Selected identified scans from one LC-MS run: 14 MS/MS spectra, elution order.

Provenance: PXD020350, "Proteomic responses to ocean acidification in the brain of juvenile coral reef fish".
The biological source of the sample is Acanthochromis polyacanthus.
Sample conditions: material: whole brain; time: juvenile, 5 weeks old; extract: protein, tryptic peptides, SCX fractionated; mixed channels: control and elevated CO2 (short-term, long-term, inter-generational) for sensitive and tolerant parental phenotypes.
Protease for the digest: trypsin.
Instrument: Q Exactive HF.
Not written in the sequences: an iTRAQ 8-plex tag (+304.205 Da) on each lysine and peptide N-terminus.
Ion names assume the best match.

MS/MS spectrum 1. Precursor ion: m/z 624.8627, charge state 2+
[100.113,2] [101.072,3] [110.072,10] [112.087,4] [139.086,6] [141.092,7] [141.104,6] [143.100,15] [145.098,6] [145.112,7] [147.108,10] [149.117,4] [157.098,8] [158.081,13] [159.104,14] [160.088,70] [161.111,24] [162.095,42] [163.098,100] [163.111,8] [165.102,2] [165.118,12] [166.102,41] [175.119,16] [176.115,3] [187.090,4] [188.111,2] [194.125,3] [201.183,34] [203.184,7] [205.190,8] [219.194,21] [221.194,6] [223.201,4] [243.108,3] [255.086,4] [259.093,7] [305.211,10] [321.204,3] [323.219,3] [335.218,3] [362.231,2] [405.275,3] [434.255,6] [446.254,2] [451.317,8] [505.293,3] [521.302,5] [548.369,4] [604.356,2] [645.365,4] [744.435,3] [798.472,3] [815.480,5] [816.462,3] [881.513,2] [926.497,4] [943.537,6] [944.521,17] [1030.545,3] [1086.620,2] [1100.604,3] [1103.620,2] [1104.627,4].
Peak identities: y1 175.12; y6 645.37; y7 744.44; y8 815.48; b1 434.26; b2 505.29; b3 604.36; imm(Q) 101.07; imm(R-NH3) 112.09; whole tag 305.21
Top hit: EAVATAVQR
Estimated probability: 0.90
Calculated monoisotopic mass: 1247.7141 Da | From protein: Exocyst complex component 3 (A0A3Q1EPG3)

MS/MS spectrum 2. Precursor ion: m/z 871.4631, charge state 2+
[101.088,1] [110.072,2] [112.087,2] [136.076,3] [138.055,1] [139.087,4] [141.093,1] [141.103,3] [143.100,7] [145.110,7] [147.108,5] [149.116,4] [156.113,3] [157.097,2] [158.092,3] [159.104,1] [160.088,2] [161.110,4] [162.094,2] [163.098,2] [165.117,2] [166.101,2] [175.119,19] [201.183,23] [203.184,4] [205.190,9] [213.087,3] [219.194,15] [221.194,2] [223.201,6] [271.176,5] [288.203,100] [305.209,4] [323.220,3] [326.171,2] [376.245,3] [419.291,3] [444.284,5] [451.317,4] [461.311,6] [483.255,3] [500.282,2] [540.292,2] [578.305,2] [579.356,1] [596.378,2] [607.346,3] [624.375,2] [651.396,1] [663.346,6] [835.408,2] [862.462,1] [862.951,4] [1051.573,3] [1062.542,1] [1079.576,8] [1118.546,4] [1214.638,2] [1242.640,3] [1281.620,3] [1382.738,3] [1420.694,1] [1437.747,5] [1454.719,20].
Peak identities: y1 175.12; y2 288.20; y4 500.28; y5 663.35; y10 1118.55; y11 1281.62; b1 461.31; b2 624.38; b7 1079.58; b7 2+ 540.29; b8 1242.64; b10 1454.72; y1-NH3 158.09; y2-NH3 271.18; y4-NH3 483.26; b2-NH3 607.35; b7-NH3 1062.54; a2 596.38; a8 1214.64; p-H2O 2+ 862.46; p-NH3 2+ 862.95; int. PD 213.09; int. PDL 326.17; imm(R-NH3) 112.09; imm(Y) 136.08
Top hit: RYPASAEYPDLR
Estimated probability: 0.99
Calculated monoisotopic mass: 1740.9102 Da | From protein: Creatine kinase U-type, mitochondrial (A0A3Q1FIJ3)

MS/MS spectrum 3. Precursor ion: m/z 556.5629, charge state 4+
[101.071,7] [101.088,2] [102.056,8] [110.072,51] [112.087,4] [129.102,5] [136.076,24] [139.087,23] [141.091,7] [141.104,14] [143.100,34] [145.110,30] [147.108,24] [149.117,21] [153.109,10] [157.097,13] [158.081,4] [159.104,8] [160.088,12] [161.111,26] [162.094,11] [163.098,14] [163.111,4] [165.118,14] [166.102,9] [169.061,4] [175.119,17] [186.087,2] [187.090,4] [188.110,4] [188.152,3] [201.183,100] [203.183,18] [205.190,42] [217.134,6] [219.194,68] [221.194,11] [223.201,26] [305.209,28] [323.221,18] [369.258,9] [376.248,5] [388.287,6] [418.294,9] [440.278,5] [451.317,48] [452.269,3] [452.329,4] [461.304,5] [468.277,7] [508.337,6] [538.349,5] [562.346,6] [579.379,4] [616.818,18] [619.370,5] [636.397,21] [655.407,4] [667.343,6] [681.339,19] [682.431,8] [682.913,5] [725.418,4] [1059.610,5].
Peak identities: y1 451.32; y2 579.38; y3 636.40; b8 2+ 616.82; b9 2+ 681.34; y2-NH3 562.35; y3-NH3 619.37; imm(Q) 101.07; imm(E) 102.06; imm(H) 110.07; imm(R-NH3) 112.09; whole tag 305.21
Top hit: RHVFGESDELIGQK
Estimated probability: 0.90
Calculated monoisotopic mass: 2222.2269 Da

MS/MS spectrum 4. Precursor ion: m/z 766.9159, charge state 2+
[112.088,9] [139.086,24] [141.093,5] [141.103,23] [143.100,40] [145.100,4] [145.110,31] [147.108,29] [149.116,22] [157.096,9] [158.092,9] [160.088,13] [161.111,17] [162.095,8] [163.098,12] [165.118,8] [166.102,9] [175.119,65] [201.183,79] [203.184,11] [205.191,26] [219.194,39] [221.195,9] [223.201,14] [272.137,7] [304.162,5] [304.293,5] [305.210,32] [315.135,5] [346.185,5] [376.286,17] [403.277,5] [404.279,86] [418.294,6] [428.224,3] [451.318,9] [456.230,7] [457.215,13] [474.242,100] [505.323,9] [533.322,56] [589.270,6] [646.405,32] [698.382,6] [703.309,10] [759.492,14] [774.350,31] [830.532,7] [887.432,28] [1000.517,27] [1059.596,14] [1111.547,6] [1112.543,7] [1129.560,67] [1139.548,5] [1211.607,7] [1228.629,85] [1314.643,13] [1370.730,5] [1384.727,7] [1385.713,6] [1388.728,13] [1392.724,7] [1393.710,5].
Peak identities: y1 175.12; y3 346.19; y4 474.24; y5 589.27; y6 703.31; y7 774.35; y8 887.43; y9 1000.52; y10 1129.56; b1 404.28; b2 533.32; b3 646.41; b4 759.49; b5 830.53; b7 1059.60; y1-NH3 158.09; y2-NH3 272.14; y4-H2O 456.23; y4-NH3 457.22; y10-H2O 1111.55; y10-NH3 1112.54; a1 376.29; a2 505.32; imm(R-NH3) 112.09; whole tag 305.21
Top hit: VEIIANDQGNR
Estimated probability: 0.99
Calculated monoisotopic mass: 1531.8261 Da

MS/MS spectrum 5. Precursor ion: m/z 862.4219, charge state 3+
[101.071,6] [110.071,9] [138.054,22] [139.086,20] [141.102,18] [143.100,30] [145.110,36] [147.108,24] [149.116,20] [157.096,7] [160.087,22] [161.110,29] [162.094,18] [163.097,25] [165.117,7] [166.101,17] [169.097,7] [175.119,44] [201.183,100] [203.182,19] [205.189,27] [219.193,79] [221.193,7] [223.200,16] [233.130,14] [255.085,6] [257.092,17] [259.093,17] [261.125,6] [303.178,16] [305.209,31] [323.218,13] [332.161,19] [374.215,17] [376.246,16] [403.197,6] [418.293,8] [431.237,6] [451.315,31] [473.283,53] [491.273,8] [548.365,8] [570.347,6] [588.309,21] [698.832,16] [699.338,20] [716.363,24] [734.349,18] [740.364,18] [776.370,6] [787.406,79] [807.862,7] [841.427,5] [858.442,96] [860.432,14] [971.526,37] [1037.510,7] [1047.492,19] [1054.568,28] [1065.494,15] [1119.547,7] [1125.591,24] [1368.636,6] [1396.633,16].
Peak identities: y1 175.12; y2 303.18; y3 374.22; y4 473.28; y5 588.31; y6 716.36; y7 787.41; y8 858.44; y9 971.53; b1 376.25; b2 491.27; b7 1065.49; b10 2+ 698.83; b11 2+ 734.35; b12 2+ 807.86; y6-NH3 699.34; y8-NH3 841.43; y10-CH4SO 1054.57; y11-CH4SO 1125.59; b7-H2O 1047.49; a7 1037.51; int. PYA 332.16; int. PYAA 403.20; imm(Q) 101.07; whole tag 305.21
Top hit: ADRDESSPYAAM(ox)LAAQDVAQR
Estimated probability: 0.99
Calculated monoisotopic mass: 2584.2494 Da | From protein: Small ribosomal subunit protein uS11 (A0A3Q1HYF2)

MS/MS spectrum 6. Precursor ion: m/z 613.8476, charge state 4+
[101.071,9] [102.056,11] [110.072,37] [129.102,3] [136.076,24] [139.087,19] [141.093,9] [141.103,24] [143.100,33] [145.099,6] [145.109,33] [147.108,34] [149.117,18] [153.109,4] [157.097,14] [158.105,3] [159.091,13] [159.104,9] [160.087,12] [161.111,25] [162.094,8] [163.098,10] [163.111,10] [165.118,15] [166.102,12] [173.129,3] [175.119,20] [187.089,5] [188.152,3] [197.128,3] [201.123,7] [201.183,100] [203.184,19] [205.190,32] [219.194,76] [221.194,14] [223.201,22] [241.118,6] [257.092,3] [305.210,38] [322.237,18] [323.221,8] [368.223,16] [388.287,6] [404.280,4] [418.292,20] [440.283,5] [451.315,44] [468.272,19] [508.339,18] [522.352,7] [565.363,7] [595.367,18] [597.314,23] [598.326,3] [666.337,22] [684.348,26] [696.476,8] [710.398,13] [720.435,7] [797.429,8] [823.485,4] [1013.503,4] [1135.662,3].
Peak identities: y1 451.32; y2 508.34; y3 595.37; y4 710.40; y5 823.49; y8 2+ 720.44; b1 468.27; b2 597.31; b3 684.35; b4 797.43; b6 1013.50; b3-H2O 666.34; a1 440.28; imm(E) 102.06; imm(Y) 136.08; whole tag 305.21
Top hit: YESLTDPSKLDSGK
Estimated probability: 0.99
Calculated monoisotopic mass: 2451.3625 Da

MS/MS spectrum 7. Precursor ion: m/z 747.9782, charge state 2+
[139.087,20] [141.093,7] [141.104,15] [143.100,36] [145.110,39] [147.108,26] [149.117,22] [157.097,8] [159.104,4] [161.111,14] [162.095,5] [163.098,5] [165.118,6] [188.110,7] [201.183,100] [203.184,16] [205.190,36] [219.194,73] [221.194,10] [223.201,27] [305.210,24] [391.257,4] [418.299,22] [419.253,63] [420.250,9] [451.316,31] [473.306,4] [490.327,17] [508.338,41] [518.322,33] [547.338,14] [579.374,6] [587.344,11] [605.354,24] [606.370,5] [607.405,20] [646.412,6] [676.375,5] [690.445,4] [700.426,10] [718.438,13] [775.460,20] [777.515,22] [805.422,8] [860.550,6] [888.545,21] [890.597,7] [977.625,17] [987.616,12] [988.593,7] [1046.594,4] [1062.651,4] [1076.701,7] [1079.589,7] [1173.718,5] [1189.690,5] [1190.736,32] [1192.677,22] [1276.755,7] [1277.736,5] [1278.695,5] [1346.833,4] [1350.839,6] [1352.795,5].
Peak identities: y1 451.32; y2 508.34; y3 607.41; y5 777.52; y6 890.60; y7 977.63; y8 1076.70; b1 419.25; b2 518.32; b3 605.35; b4 718.44; b5 775.46; b6 888.55; b7 987.62; b3-H2O 587.34; b4-H2O 700.43; a1 391.26; a2 490.33; a4 690.45; a6 860.55; whole tag 305.21
Top hit: NVSIGIVGK
Estimated probability: 0.99
Calculated monoisotopic mass: 1493.9391 Da | From protein: Proteasome subunit alpha type (A0A3Q1EZV2)

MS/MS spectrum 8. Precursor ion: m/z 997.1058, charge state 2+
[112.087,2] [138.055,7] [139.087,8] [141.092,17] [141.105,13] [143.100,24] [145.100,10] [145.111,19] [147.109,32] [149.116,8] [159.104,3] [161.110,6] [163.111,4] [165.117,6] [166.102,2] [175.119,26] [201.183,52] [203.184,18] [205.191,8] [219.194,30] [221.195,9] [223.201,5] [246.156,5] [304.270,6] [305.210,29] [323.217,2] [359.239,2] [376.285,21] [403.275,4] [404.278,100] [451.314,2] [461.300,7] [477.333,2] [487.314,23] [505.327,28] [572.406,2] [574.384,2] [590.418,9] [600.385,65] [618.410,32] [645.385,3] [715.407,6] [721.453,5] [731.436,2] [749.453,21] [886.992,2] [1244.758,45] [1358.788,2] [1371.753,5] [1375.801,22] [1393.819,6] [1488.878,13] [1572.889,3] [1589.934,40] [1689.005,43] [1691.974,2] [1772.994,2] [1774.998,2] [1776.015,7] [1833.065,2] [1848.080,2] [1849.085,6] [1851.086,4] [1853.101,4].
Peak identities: y1 175.12; y2 246.16; y3 359.24; y5 600.39; y6 715.41; y8 1244.76; y9 1375.80; y10 1488.88; y11 1589.93; b1 404.28; b2 505.33; b3 618.41; b4 749.45; b7 1393.82; y9-NH3 1358.79; y11-NH3 1572.89; b2-H2O 487.31; b4-H2O 731.44; a1 376.29; a2 477.33; a3 590.42; a4 721.45; int. PKD 645.39; imm(R-NH3) 112.09; whole tag 305.21
Top hit: VTIMPKDIQLAR
Estimated probability: 0.99
Calculated monoisotopic mass: 1992.2015 Da

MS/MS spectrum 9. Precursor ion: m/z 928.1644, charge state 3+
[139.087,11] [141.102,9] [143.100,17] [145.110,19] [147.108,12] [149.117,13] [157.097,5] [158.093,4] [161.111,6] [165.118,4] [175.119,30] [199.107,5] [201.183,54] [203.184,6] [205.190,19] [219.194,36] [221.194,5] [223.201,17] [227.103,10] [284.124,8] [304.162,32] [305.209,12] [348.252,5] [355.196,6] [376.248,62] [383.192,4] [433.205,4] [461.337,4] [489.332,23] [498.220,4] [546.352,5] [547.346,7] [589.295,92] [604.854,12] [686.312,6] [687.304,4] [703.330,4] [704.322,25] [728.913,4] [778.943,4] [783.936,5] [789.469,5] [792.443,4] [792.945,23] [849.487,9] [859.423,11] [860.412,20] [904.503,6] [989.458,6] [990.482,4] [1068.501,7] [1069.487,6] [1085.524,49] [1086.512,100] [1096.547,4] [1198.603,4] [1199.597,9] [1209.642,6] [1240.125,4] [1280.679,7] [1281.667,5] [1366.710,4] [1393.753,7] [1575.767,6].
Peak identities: y1 175.12; y2 304.16; y3 433.21; y5 589.30; y6 703.33; y8 859.42; y10 1085.52; y11 1198.60; b1 376.25; b2 489.33; b3 546.35; b5 2+ 547.35; b6 2+ 604.85; b8 2+ 728.91; b9 2+ 792.95; b10 2+ 849.49; y1-NH3 158.09; y6-NH3 686.31; y10-NH3 1068.50; b9-H2O 2+ 783.94; a1 348.25; a2 461.34; int. GV 157.10; int. PE-CO 199.11; int. PE 227.10; int. PEG 284.12; int. PEGV 383.19
Top hit: AIGKDDFTQIPEGVNGVEER
Estimated probability: 0.99
Calculated monoisotopic mass: 2781.4758 Da | From protein: Dihydropyrimidinase like 3 (A0A3Q1GHY4)

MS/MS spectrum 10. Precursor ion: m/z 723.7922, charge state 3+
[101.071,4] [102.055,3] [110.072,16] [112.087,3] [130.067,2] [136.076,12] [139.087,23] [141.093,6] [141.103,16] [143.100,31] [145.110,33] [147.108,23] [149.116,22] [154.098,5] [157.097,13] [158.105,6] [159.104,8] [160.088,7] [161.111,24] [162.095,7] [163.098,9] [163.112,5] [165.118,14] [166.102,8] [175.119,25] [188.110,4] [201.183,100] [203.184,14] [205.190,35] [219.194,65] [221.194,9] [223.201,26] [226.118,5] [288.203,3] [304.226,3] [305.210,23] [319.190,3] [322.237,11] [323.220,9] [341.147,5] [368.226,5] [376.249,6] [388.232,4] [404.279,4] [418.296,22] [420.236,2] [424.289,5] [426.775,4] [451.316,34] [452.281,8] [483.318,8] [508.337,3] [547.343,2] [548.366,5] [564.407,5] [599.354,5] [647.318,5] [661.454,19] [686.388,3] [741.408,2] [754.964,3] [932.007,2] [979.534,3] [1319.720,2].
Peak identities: y1 451.32; y2 564.41; y3 661.45; b1 418.30; b3 2+ 483.32; b8 2+ 754.96; imm(E) 102.06; whole tag 305.21
Top hit: LKDISTLEPLK
Estimated probability: 0.90
Calculated monoisotopic mass: 2168.3548 Da

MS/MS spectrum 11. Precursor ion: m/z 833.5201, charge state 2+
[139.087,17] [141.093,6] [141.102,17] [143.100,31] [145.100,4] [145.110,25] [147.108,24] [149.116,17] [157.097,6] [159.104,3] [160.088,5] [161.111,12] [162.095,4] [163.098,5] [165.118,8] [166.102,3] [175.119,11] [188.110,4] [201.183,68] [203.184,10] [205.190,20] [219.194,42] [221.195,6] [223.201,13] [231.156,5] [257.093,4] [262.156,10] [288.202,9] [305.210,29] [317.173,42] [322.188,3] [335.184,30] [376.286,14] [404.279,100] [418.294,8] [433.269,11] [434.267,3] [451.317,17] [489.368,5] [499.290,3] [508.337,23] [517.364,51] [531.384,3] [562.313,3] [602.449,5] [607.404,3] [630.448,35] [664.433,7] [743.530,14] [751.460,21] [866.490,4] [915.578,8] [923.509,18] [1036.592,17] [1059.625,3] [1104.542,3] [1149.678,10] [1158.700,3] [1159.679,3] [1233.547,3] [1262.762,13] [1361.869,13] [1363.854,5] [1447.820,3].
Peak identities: y1 451.32; y2 508.34; y3 607.40; y4 664.43; y5 751.46; y6 866.49; y7 923.51; y8 1036.59; y9 1149.68; y10 1262.76; b1 404.28; b2 517.36; b3 630.45; b4 743.53; b6 915.58; b8 1059.63; b9 1158.70; a1 376.29; a2 489.37; a3 602.45; int. GV 157.10; whole tag 305.21
Top hit: VIILGDSGVGK
Estimated probability: 0.99
Calculated monoisotopic mass: 1665.0286 Da

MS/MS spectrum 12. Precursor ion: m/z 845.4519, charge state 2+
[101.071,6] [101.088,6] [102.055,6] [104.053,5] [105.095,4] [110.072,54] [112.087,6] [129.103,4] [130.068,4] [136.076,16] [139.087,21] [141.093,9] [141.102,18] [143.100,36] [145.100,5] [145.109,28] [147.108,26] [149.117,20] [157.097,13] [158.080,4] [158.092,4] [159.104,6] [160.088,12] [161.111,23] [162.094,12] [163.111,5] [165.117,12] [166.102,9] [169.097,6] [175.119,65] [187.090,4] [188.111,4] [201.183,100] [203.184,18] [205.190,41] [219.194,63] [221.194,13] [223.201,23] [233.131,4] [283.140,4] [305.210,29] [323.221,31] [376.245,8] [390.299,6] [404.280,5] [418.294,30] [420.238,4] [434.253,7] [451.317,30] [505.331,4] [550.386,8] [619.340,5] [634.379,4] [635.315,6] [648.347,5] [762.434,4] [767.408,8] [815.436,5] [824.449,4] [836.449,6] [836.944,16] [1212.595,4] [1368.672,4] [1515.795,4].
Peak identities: y1 175.12; b1 418.29; b2 505.33; b3 634.38; b4 762.43; b10 1515.80; y1-NH3 158.09; a1 390.30; p-H2O 2+ 836.45; p-NH3 2+ 836.94; imm(Q) 101.07; imm(E) 102.06; imm(M) 104.05; imm(R-NH3) 112.09
Top hit: ISEQFTAMFRR
Estimated probability: 0.98
Calculated monoisotopic mass: 1688.8975 Da

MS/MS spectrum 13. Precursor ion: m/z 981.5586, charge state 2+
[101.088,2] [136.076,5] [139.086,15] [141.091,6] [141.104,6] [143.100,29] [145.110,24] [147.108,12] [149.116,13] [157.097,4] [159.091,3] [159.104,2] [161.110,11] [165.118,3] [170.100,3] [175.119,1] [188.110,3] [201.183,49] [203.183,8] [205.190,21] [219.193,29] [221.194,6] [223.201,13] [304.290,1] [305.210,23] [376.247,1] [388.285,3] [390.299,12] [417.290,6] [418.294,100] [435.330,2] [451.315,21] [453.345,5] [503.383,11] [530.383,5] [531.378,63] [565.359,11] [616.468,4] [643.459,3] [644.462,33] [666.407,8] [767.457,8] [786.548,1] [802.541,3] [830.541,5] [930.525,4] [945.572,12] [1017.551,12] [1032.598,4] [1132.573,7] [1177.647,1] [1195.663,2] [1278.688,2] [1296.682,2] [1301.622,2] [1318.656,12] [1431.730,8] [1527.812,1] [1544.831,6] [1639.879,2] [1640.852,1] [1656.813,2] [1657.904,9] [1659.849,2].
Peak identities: y1 451.32; y2 565.36; y3 666.41; y4 767.46; y5 930.53; y6 1017.55; y7 1132.57; y8 1318.66; y9 1431.73; y10 1544.83; b1 418.29; b2 531.38; b3 644.46; b4 830.54; b5 945.57; b6 1032.60; b7 1195.66; y8-NH3 1301.62; y10-NH3 1527.81; b7-H2O 1177.65; b8-H2O 1278.69; a1 390.30; a2 503.38; a3 616.47; a4 802.54; imm(Y) 136.08; imm(W) 159.09; whole tag 305.21
Top hit: LIIWDSYTTNK
Estimated probability: 0.99
Calculated monoisotopic mass: 1961.1083 Da

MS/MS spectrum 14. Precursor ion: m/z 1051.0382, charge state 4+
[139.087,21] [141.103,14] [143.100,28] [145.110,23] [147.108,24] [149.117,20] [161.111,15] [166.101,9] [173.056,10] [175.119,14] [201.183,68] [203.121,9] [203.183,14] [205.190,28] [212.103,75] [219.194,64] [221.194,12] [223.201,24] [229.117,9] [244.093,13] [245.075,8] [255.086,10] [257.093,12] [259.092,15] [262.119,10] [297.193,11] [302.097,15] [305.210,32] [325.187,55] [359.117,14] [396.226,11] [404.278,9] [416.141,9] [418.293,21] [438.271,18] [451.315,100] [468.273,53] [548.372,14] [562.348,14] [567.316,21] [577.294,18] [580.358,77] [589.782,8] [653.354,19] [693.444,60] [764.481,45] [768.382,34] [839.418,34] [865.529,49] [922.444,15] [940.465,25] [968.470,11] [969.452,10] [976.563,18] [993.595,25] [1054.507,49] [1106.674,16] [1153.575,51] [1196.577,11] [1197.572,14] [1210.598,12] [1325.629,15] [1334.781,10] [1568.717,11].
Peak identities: y1 451.32; y2 580.36; y3 693.44; y4 764.48; y5 865.53; y6 993.60; y7 1106.67; y9 1334.78; b1 468.27; b3 653.35; b4 768.38; b5 839.42; b6 940.47; b7 1054.51; b8 1153.58; b9 1210.60; b10 1325.63; b13 1568.72; y2-H2O 562.35; y6-NH3 976.56; int. GD 173.06; int. PN 212.10; int. LD 229.12; int. QD 244.09; int. DE 245.08; int. GGF 262.12; int. GDE 302.10; int. PNI 325.19; int. GDEG 359.12; int. APNI 396.23; int. PNIL 438.27; int. PNILE 567.32; whole tag 305.21
Top hit: YGQDATNVGDEGGFAPNILENSEALDLLQTAIEK
Estimated probability: 0.99
Calculated monoisotopic mass: 4200.1324 Da